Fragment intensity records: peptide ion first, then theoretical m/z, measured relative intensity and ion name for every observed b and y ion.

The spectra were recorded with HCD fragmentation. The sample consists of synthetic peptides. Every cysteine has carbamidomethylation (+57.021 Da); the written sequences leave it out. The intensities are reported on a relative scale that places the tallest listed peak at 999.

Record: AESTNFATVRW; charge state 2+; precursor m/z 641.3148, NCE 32
201.087 519 b2
205.097 270 y1
288.119 110 b3
361.198 280 y2
460.267 110 y3
561.314 539 y4
632.352 999 y5
779.420 669 y6
893.463 579 y7
994.510 320 y8
1077.532 90 b10
1081.542 679 y9

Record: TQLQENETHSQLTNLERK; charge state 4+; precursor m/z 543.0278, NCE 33
147.113 30 y1
152.111 30 y2^2+
230.114 999 b2
273.174 30 y4^2+
303.214 140 y2
330.195 50 y5^2+
343.198 110 b3
380.719 70 y6^2+
409.226 30 y10^3+
432.257 240 y3
437.261 20 y7^2+
442.909 30 y11^3+
501.291 30 y8^2+
523.938 30 y13^3+
544.807 120 y9^2+
545.341 230 y4
566.952 30 y14^3+
600.299 20 b5
609.638 40 y15^3+
613.336 220 y10^2+
647.333 80 y16^3+
648.794 40 b11^2+
659.383 450 y5
663.860 260 y11^2+
728.381 110 y12^2+
760.431 360 y6
785.403 260 y13^2+
849.924 689 y14^2+
873.515 170 y7
913.953 110 y15^2+
1001.574 90 y8
1088.606 180 y9
1225.665 50 y10

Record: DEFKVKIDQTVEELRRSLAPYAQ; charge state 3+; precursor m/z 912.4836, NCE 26
147.076 107 y1
245.077 250 b2
392.145 143 b3
478.230 107 y4
520.240 143 b4
587.838 143 y10^2+
619.309 392 b5
652.359 71 y11^2+
747.404 71 b6
860.488 71 b7
880.968 285 y15^2+
905.484 36 y8
938.482 321 y16^2+
975.515 71 b8
995.024 500 y17^2+
1059.071 999 y18^2+
1108.605 785 y19^2+
1172.653 143 y20^2+

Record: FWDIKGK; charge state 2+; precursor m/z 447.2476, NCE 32
147.113 50 y1
204.134 240 y2
332.229 410 y3
334.155 160 b2
373.713 50 y6^2+
445.313 360 y4
449.182 120 b3
560.340 999 y5
746.420 519 y6

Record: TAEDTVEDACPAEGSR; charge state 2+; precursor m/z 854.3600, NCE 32
173.092 320 b2
175.119 50 y1
262.151 20 y2
302.135 130 b3
319.172 260 y3
417.162 160 b4
448.215 70 y4
518.209 150 b5
519.252 30 y5
616.305 709 y6
746.320 20 b7
776.336 360 y7
847.373 490 y8
861.347 20 b8
932.384 20 b9
962.400 509 y9
1091.442 999 y10
1190.511 350 y11
1291.558 170 y12
1389.547 20 b13
1406.585 180 y13
1535.628 50 y14

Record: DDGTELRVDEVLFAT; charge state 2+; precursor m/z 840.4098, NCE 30
120.066 80 y1
191.103 160 y2
231.061 40 b2
288.083 20 b3
338.171 90 y3
389.130 30 b4
451.255 20 y4
501.230 20 b9^2+
518.173 20 b5
565.752 350 b10^2+
615.286 270 b11^2+
631.257 20 b6
671.828 90 b12^2+
745.362 20 b13^2+
787.358 60 b7
886.427 50 b8
1001.453 120 b9
1049.563 20 y9
1130.496 539 b10
1162.647 10 y10
1229.564 889 b11
1342.649 999 b12
1489.717 170 b13
1560.754 10 b14

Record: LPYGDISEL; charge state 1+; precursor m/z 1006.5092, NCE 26
211.144 150 b2
348.177 50 y3
374.207 140 b3
431.229 120 b4
461.261 20 y4
546.256 959 b5
633.309 140 y6
659.340 999 b6
746.372 310 b7
796.372 110 y7
875.415 719 b8
893.425 749 y8

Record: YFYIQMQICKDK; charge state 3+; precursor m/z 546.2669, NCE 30
147.113 185 y1
262.140 278 y2
311.139 481 b2
390.235 55 y3
461.728 19 y7^2+
474.202 92 b3
525.757 259 y8^2+
550.265 222 y4
582.299 389 y9^2+
587.286 19 b4
663.349 222 y5
663.831 999 y10^2+
737.365 351 y11^2+
791.408 166 y6
922.448 370 y7
1050.507 278 y8
1163.591 74 y9

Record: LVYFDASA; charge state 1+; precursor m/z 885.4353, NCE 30
177.087 130 y2
213.160 999 b2
248.124 100 y3
363.151 50 y4
376.223 589 b3
510.219 90 y5
523.292 60 b4
638.318 90 b5
673.283 50 y6
709.356 40 b6

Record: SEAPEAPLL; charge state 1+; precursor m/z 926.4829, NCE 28
217.082 40 b2
245.186 60 y2
288.119 120 b3
342.239 999 y3
385.172 120 b4
413.276 320 y4
514.214 170 b5
585.251 689 b6
639.371 739 y6
682.304 60 b7
710.408 200 y7
795.388 100 b8

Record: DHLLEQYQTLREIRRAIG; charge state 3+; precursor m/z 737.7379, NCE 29
189.123 61 y2
240.134 20 b4^2+
253.093 999 b2
343.227 102 y6^2+
366.177 489 b3
416.262 20 y4
479.261 82 b4
608.304 61 b5
656.894 20 y11^2+
802.455 204 y13^2+
866.976 408 y14^2+
923.518 795 y15^2+
976.527 20 b15^2+
980.060 673 y16^2+

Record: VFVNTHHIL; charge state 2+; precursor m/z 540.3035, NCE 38
132.102 160 y1
245.186 120 y2
247.144 999 b2
367.701 50 y6^2+
382.245 699 y3
519.304 250 y4
620.352 120 y5
698.362 100 b6
734.394 360 y6
833.463 320 y7
835.421 80 b7
980.531 110 y8

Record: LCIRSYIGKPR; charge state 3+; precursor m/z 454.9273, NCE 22
274.122 111 b2
397.205 111 b6^2+
457.288 666 y4
545.330 999 y9^2+
570.372 111 y5
625.345 888 y10^2+
793.403 333 b6